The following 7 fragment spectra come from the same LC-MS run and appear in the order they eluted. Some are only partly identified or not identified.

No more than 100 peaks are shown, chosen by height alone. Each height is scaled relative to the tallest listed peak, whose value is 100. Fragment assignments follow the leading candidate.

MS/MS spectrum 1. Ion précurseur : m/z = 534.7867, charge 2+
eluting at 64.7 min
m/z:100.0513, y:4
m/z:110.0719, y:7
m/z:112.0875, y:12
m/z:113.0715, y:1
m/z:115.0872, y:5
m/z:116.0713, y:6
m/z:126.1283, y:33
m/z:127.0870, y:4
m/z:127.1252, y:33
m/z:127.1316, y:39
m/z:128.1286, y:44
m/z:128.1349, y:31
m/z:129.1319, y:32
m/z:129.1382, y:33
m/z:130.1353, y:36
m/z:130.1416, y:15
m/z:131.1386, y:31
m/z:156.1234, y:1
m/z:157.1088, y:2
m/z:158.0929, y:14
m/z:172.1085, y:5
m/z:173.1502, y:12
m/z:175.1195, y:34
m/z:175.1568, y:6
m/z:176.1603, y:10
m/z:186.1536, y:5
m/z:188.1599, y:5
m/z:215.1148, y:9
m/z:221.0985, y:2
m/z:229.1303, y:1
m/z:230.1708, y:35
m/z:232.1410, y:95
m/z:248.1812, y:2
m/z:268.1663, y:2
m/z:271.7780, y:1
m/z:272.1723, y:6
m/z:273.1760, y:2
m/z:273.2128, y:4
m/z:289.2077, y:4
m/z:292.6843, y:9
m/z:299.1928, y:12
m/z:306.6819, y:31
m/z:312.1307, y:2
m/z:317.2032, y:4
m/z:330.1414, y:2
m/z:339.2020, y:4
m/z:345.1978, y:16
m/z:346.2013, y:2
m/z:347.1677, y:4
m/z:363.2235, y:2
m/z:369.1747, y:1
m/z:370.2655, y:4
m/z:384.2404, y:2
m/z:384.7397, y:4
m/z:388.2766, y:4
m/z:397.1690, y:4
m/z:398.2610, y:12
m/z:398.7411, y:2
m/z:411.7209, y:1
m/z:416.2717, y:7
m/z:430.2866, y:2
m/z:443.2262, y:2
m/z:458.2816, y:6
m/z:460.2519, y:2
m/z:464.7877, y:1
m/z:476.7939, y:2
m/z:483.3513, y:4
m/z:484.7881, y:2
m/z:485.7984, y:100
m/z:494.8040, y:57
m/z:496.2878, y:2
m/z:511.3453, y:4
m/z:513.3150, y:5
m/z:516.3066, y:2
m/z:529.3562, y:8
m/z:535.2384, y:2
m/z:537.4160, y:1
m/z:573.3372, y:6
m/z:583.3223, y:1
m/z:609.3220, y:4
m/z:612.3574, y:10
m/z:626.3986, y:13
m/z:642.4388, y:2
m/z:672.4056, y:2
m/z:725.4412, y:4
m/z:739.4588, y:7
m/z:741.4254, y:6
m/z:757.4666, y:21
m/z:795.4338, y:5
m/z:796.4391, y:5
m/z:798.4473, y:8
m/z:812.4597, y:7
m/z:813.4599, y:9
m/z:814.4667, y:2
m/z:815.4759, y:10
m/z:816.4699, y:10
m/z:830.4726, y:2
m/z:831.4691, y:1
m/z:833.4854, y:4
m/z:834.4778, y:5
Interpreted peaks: 175.12 (y_1), 232.14 (y_2), 347.17 (y_3), 460.25 (y_4), 573.34 (y_5), 672.41 (y_6), 397.17 (b_1), 609.32 (b_3), 157.11 (y_1-H2O), 158.09 (y_1-NH3), 215.11 (y_2-NH3), 330.14 (y_3-NH3), 443.23 (y_4-NH3), 398.26 (b_2-H3PO4), 511.35 (b_3-H3PO4), 739.46 (b_5-H3PO4), 369.17 (a_1), 485.80 (parent-H3PO4(2+)), 112.09 (imm. R-NH3), 230.17 (whole tag), 126.13 (reporter), 127.13 (reporter), 127.13 (reporter), 128.13 (reporter), 128.13 (reporter), 129.13 (reporter), 129.14 (reporter), 130.14 (reporter), 130.14 (reporter), 131.14 (reporter)
Peptide call: [+229.1629]-S[+79.9663]VILDGR
Confidence: near certain, 99%
Protein: Rho GTPase-activating protein 31 (Arhgap31, A6X8Z5)

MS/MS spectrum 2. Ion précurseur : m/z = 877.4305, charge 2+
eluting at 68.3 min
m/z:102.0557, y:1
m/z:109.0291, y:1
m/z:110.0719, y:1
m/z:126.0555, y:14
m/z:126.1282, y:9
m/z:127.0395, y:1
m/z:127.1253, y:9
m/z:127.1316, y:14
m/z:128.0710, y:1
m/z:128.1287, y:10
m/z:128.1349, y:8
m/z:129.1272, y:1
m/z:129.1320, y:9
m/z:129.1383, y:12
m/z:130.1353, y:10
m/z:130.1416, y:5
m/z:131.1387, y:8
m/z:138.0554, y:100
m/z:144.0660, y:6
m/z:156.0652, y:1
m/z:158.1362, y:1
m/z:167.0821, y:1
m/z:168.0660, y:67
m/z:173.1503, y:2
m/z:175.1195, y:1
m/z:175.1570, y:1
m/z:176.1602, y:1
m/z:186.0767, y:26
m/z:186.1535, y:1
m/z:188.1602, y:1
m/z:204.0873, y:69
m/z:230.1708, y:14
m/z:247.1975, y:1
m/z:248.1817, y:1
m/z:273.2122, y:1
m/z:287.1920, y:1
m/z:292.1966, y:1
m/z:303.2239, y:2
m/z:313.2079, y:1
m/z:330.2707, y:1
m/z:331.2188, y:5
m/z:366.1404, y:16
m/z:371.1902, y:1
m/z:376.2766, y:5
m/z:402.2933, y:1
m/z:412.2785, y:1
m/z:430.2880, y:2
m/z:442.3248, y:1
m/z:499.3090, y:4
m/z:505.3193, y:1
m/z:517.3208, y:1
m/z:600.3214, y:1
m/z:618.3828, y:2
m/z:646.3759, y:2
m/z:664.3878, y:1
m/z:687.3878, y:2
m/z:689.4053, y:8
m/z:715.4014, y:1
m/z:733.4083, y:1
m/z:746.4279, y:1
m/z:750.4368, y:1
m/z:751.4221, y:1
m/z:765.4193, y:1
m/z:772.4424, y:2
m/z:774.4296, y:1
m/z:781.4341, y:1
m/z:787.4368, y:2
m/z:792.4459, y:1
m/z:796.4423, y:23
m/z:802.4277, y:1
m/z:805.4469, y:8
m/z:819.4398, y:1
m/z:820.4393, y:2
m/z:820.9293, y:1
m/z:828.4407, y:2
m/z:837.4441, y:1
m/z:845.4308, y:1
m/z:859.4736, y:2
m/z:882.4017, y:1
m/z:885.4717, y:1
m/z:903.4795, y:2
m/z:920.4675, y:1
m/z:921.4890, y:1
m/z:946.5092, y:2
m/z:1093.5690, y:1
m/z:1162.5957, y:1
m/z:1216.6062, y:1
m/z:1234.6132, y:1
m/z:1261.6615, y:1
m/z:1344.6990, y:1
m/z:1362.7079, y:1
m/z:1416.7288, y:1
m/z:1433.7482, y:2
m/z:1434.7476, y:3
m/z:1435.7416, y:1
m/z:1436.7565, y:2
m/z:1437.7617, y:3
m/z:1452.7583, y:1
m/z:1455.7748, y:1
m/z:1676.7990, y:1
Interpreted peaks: 376.28 (y_1), 505.32 (y_2), 689.41 (y_4), 331.22 (b_1), 430.29 (b_2), 772.44 (y_5-CH4SO), 859.47 (y_6-CH4SO), 946.51 (y_7-CH4SO), 1093.57 (y_8-CH4SO), 412.28 (b_2-H2O), 499.31 (b_3-H3PO4), 646.38 (b_4-H3PO4), 733.41 (b_5-H3PO4), 820.44 (b_6-H3PO4), 303.22 (a_1), 402.29 (a_2), 828.44 (parent-H3PO4(2+)), 845.43 (parent-CH4SO(2+)), 102.06 (imm. E), 230.17 (whole tag), 126.13 (reporter), 127.13 (reporter), 127.13 (reporter), 128.13 (reporter), 128.13 (reporter), 129.13 (reporter), 129.13 (reporter), 129.14 (reporter), 130.14 (reporter), 130.14 (reporter), 131.14 (reporter)
Peptide call: [+229.1629]-TVS[+79.9663]FSSM[+15.9949]PSEK[+229.1629]
Confidence: toss-up, 60%
Lower-ranked matches: [+229.1629]-TVSFS[+79.9663]SM[+15.9949]PSEK[+229.1629] (long shot, 20%); [+229.1629]-TVSFSS[+79.9663]M[+15.9949]PSEK[+229.1629] (long shot, 10%)
Protein: Inactive phospholipase C-like protein 1 (Plcl1, Q3USB7)

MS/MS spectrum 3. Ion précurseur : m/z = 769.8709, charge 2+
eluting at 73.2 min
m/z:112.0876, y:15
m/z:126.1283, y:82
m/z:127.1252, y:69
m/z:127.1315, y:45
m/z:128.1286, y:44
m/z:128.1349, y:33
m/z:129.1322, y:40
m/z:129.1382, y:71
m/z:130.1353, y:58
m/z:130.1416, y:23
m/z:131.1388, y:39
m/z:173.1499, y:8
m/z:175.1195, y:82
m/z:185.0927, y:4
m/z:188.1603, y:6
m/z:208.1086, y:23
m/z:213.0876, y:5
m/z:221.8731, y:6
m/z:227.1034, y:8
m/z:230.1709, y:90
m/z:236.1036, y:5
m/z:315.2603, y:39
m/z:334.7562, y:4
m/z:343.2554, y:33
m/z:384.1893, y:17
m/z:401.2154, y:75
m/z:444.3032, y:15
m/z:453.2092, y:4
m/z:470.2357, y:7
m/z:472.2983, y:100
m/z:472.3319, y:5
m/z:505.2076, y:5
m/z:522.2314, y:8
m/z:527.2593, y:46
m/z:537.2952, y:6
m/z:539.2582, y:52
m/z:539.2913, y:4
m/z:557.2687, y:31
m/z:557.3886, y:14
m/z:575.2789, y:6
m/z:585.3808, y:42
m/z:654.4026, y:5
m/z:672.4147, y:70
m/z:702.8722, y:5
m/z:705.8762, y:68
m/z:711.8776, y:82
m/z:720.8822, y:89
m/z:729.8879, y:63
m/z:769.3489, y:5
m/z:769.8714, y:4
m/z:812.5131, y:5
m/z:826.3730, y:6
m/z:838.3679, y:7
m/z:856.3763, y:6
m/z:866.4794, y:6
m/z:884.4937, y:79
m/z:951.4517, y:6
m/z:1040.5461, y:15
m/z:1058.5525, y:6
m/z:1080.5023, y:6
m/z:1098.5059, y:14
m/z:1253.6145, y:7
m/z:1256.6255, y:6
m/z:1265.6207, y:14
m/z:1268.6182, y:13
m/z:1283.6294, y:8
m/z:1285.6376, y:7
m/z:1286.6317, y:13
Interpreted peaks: 175.12 (y_1), 401.22 (y_3), 343.26 (b_1), 472.30 (b_2), 585.38 (b_3), 672.41 (b_4), 884.49 (b_6), 384.19 (y_3-NH3), 470.24 (y_4-H3PO4), 557.27 (y_5-H3PO4), 856.38 (y_8-H3PO4), 1098.51 (y_10-H3PO4), 654.40 (b_4-H2O), 866.48 (b_6-H2O), 1040.55 (b_8-H3PO4), 315.26 (a_1), 444.30 (a_2), 557.39 (a_3), 720.88 (parent-H3PO4(2+)), 769.87 (parent(2+)), 185.09 (internal SP), 213.09 (internal PD), 227.10 (internal PE), 112.09 (imm. R-NH3), 230.17 (whole tag), 126.13 (reporter), 127.13 (reporter), 127.13 (reporter), 128.13 (reporter), 128.13 (reporter), 129.13 (reporter), 129.14 (reporter), 130.14 (reporter), 130.14 (reporter), 131.14 (reporter)
Peptide call: [+229.1629]-LEISPDSS[+79.9663]PER
Confidence: very likely, 95%
Protein: Plakophilin-2 (Pkp2, Q9CQ73)

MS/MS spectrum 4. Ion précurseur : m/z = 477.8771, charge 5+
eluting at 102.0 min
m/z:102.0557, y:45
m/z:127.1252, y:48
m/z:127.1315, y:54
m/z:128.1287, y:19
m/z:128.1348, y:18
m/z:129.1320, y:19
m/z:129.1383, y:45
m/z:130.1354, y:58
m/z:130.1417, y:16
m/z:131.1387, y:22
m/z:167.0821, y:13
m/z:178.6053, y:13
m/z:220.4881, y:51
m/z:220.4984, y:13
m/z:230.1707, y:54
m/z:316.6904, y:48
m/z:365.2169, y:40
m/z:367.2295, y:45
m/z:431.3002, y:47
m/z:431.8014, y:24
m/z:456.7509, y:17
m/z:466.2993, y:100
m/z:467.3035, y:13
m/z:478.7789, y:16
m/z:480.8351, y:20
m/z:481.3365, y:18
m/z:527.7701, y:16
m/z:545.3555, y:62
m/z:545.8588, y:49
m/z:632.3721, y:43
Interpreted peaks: 431.30 (y_3(2+)), 480.84 (y_4(2+)), 545.36 (y_5(2+)), 367.23 (b_1), 466.30 (b_2), 527.77 (b_7(2+)), 632.37 (b_4-H3PO4), 316.69 (b_4-H3PO4(2+)), 365.22 (b_5-H3PO4(2+)), 102.06 (imm. E), 230.17 (whole tag), 127.13 (reporter), 127.13 (reporter), 128.13 (reporter), 128.13 (reporter), 129.13 (reporter), 129.14 (reporter), 130.14 (reporter), 130.14 (reporter), 131.14 (reporter), 431.80 (y_3(2+) M+1), 467.30 (b_2 M+1), 481.34 (y_4(2+) M+1), 545.86 (y_5(2+) M+1)
Peptide call: [+229.1629]-HVPS[+79.9663]PLNLEEVQK[+229.1629]K[+229.1629]
Confidence: near certain, 99%
Protein: SH3-containing GRB2-like protein 3-interacting protein 1 (Sgip1, Q8VD37)

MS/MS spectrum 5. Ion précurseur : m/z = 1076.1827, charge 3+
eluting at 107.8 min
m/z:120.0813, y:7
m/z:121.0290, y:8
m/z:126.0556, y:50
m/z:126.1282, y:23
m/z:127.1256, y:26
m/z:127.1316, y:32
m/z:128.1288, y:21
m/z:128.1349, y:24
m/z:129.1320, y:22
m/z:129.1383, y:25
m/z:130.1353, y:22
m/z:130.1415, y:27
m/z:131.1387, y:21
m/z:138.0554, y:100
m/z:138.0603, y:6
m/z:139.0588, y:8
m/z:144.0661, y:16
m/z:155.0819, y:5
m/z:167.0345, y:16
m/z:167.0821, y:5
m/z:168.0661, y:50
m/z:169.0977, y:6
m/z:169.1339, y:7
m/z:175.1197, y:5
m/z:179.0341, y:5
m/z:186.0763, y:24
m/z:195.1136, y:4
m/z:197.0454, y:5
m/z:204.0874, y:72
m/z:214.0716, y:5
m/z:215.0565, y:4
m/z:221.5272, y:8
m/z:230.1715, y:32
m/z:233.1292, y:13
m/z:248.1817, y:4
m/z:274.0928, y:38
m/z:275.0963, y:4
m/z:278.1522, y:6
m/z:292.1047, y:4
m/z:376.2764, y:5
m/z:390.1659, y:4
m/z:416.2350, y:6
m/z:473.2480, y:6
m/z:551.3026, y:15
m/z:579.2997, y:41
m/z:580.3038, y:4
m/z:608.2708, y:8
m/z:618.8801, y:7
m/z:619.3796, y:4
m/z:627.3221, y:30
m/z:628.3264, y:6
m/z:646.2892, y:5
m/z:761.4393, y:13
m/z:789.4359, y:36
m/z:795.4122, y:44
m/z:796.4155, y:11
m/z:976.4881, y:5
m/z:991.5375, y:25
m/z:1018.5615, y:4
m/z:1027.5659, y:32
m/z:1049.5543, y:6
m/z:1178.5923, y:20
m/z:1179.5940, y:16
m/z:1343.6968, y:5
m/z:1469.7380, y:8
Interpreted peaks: 175.12 (y_1), 473.25 (y_5), 627.32 (y_7), 795.41 (y_9), 991.54 (y_11), 1343.70 (y_15), 416.24 (b_2), 579.30 (b_3), 789.44 (b_5), 1049.55 (b_7), 1178.59 (b_8), 1469.74 (y_17-H3PO4), 551.30 (a_3), 761.44 (a_5), 390.17 (internal PYE), 230.17 (whole tag), 126.13 (reporter), 127.13 (reporter), 127.13 (reporter), 128.13 (reporter), 128.13 (reporter), 129.13 (reporter), 129.14 (reporter), 130.14 (reporter), 130.14 (reporter), 131.14 (reporter), 580.30 (b_3 M+1), 628.33 (y_7 M+1), 796.42 (y_9 M+1), 1179.59 (b_8 M+1)
Peptide call: [+229.1629]-EGYPLPYEPPATDGS[+79.9663]PGPTPVPAPGPGSGR
Confidence: toss-up, 60%
Lower-ranked matches: [+229.1629]-EGYPLPYEPPATDGSPGPT[+79.9663]PVPAPGPGSGR (long shot, 25%); [+229.1629]-EGYPLPYEPPAT[+79.9663]DGSPGPTPVPAPGPGSGR (long shot, 5%)
Protein: Disks large-associated protein 3 (Dlgap3, Q6PFD5)

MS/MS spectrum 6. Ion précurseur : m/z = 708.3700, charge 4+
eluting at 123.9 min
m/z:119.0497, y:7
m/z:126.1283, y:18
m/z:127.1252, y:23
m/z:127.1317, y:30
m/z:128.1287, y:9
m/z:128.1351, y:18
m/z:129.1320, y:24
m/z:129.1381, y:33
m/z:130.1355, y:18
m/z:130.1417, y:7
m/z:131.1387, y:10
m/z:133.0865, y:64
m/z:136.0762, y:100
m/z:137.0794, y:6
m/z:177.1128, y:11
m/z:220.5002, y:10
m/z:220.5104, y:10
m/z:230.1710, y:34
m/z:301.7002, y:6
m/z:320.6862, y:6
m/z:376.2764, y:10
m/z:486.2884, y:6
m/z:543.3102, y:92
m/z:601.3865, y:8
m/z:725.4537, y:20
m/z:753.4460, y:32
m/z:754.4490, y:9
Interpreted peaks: 376.28 (y_1), 601.39 (y_3), 486.29 (b_4), 543.31 (b_5), 753.45 (b_7), 725.45 (a_7), 136.08 (imm. Y), 230.17 (whole tag), 126.13 (reporter), 127.13 (reporter), 127.13 (reporter), 128.13 (reporter), 128.14 (reporter), 129.13 (reporter), 129.14 (reporter), 130.14 (reporter), 130.14 (reporter), 131.14 (reporter), 137.08 (imm. Y M+1), 754.45 (b_7 M+1)
Peptide call: [+229.1629]-AGAGGPLYGDGYGFRLPPSS[+79.9663]PQK[+229.1629]
Confidence: long shot, 35%
Lower-ranked matches: [+229.1629]-AGAGGPLYGDGY[+79.9663]GFRLPPSSPQK[+229.1629] (long shot, 10%); [+229.1629]-AGAGGPLYGDGYGFRLPPS[+79.9663]SPQK[+229.1629] (long shot, 10%); [+229.1629]-AGAGGPLY[+79.9663]GDGYGFRLPPSSPQK[+229.1629] (long shot, 5%)

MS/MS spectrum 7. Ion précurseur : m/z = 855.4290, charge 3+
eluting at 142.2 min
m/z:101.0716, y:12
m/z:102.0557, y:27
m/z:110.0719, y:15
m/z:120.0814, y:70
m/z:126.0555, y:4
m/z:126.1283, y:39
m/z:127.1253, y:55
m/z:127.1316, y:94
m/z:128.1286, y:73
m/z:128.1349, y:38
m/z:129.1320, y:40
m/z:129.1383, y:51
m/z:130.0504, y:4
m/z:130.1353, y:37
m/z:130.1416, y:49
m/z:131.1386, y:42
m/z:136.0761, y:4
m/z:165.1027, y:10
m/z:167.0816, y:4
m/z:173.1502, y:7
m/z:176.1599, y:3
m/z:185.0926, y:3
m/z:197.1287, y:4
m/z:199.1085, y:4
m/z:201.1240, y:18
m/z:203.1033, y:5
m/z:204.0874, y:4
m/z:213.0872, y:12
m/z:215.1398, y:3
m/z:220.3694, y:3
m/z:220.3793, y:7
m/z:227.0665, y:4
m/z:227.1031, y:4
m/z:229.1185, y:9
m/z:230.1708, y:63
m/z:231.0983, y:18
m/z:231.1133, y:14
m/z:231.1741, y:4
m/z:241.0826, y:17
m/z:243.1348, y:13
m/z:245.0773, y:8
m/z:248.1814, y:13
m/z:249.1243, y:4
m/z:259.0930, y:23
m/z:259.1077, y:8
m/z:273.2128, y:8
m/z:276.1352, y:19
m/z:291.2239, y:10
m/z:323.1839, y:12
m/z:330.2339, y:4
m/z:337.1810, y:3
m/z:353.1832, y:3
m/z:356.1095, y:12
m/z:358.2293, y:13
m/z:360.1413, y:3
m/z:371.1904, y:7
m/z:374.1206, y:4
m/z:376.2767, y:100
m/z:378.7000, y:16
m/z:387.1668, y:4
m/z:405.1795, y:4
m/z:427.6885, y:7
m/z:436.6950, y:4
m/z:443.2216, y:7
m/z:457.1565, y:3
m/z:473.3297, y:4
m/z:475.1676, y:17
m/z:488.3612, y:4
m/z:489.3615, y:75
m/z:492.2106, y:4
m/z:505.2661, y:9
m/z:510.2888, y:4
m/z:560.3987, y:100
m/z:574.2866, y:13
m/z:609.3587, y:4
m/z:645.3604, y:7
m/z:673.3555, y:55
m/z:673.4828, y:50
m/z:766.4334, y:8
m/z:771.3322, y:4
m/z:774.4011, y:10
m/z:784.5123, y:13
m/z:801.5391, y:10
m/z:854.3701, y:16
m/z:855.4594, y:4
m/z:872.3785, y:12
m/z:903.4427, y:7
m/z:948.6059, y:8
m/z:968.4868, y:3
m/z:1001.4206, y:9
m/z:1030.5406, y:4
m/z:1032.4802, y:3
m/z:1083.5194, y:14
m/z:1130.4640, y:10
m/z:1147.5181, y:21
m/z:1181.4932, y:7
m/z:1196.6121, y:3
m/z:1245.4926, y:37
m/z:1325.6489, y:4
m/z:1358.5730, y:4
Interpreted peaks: 376.28 (y_1), 489.36 (y_2), 560.40 (y_3), 673.48 (y_4), 801.54 (y_5), 948.61 (y_6), 358.23 (b_1), 505.27 (b_2), 771.33 (b_4), 872.38 (b_5), 1001.42 (b_6), 1130.46 (b_7), 1245.49 (b_8), 1358.57 (b_9), 784.51 (y_5-NH3), 574.29 (b_3-H3PO4), 673.36 (b_4-H3PO4), 774.40 (b_5-H3PO4), 903.44 (b_6-H3PO4), 1032.48 (b_7-H3PO4), 1147.52 (b_8-H3PO4), 1181.49 (b_8-CH4SO), 330.23 (a_1), 201.12 (internal VT), 203.10 (internal TE-CO), 213.09 (internal TE-H2O), 215.14 (internal LE-CO), 227.07 (internal ED-H2O), 229.12 (internal DL), 231.10 (internal TE), 241.08 (internal EE-H2O), 243.13 (internal LE), 245.08 (internal ED), 259.09 (internal EE), 276.14 (internal FQ), 356.11 (internal EED-H2O), 360.14 (internal TEE), 374.12 (internal EED), 387.17 (internal EFQ-H2O), 405.18 (internal EFQ), 475.17 (internal TEED), 101.07 (imm. Q), 102.06 (imm. E), 120.08 (imm. F), 230.17 (whole tag), 126.13 (reporter), 127.13 (reporter), 127.13 (reporter), 128.13 (reporter), 128.13 (reporter), 129.13 (reporter), 129.14 (reporter), 130.14 (reporter), 130.14 (reporter), 131.14 (reporter), 231.17 (whole tag M+1)
Peptide call: [+229.1629]-QM[+15.9949]S[+79.9663]VTEEDLEEFQLALK[+229.1629]
Confidence: near certain, 99%
Protein: N-terminal EF-hand calcium-binding protein 1 (Necab1, Q8BG18)

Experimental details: The sample was obtained from Mus musculus. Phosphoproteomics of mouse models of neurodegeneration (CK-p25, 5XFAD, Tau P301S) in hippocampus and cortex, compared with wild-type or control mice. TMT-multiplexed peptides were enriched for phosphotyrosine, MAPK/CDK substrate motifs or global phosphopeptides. Experimental condition: method: TMT labelled, phosphopeptide enrichment, LC-MS/MS. Proteins were digested with trypsin. The technique used to fragment the peptides was HCD.